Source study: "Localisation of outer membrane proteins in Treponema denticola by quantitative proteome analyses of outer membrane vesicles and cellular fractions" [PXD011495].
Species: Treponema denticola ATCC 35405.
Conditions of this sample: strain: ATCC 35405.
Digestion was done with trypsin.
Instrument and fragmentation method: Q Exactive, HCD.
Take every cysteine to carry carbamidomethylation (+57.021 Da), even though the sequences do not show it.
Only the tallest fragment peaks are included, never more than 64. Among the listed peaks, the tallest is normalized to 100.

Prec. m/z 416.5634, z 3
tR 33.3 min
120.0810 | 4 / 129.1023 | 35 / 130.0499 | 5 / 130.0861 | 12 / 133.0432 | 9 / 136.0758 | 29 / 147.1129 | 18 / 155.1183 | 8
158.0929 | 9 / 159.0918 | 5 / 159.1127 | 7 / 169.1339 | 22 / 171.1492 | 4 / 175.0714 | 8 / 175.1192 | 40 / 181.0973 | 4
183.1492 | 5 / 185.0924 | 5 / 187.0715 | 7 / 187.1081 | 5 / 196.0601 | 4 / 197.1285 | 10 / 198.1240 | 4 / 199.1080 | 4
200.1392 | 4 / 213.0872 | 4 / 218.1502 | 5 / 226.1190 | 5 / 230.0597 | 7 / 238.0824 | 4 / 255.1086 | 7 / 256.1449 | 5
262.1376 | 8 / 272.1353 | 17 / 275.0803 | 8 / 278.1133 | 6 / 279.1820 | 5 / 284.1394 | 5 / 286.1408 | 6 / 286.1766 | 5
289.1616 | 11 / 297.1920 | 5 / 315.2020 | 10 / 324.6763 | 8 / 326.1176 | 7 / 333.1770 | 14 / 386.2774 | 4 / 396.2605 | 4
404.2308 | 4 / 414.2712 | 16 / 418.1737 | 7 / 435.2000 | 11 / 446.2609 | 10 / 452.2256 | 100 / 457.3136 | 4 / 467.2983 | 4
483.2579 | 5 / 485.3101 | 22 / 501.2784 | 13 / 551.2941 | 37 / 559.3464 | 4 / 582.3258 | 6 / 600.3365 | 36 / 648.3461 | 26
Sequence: KSVVADPVYNR
Certainty: 99%
Elemental formula: C55H90N16O17; Calculated mass: 1246.6670 Da; Mass error: +1.1 ppm; Share of listed intensity explained: 66%; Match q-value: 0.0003; Protein: Hydro-lyase, tartrate/fumarate family, alpha subunit (TDE_1520, Q73MI8); Position in protein: 108-118; Organism: Treponema denticola; Observed mass: 1246.668 Da; Order not fixed by the main ion series: K1-V3
Peak assignments:
120.0810 | 4 ? / 129.1023 | 35 ? / 130.0499 | 5 ? / 130.0861 | 12 ? / 133.0432 | 9 ? / 136.0758 | 29 immonium Y / 147.1129 | 18 ? / 155.1183 | 8 ?
158.0929 | 9 y1-NH3 / 159.0918 | 5 ? / 159.1127 | 7 int(SV-CO) / 169.1339 | 22 int(PV-CO) / 171.1492 | 4 ? / 175.0714 | 8 ? / 175.1192 | 40 y1 / 181.0973 | 4 ?
183.1492 | 5 ? / 185.0924 | 5 int(DP-CO) / 187.0715 | 7 int(AD) / 187.1081 | 5 int(SV) / 196.0601 | 4 ? / 197.1285 | 10 int(PV) / 198.1240 | 4 b2-H2O / 199.1080 | 4 b2-NH3
200.1392 | 4 ? / 213.0872 | 4 int(DP) / 218.1502 | 5 ? / 226.1190 | 5 ? / 230.0597 | 7 ? / 238.0824 | 4 ? / 255.1086 | 7 ? / 256.1449 | 5 ?
262.1376 | 8 ? / 272.1353 | 17 y2-NH3 / 275.0803 | 8 ? / 278.1133 | 6 int(YN) / 279.1820 | 5 ? / 284.1394 | 5 ? / 286.1408 | 6 int(VAD) / 286.1766 | 5 int(SVV)
289.1616 | 11 y2 / 297.1920 | 5 b3-H2O / 315.2020 | 10 b3 / 324.6763 | 8 y5++ / 326.1176 | 7 ? / 333.1770 | 14 ? / 386.2774 | 4 a4 / 396.2605 | 4 b4-H2O
404.2308 | 4 ? / 414.2712 | 16 b4 / 418.1737 | 7 ? / 435.2000 | 11 y3-NH3 / 446.2609 | 10 ? / 452.2256 | 100 y3 / 457.3136 | 4 a5 / 467.2983 | 4 b5-H2O
483.2579 | 5 ? / 485.3101 | 22 b5 / 501.2784 | 13 ? / 551.2941 | 37 y4 / 559.3464 | 4 ? / 582.3258 | 6 b6-H2O / 600.3365 | 36 b6 / 648.3461 | 26 y5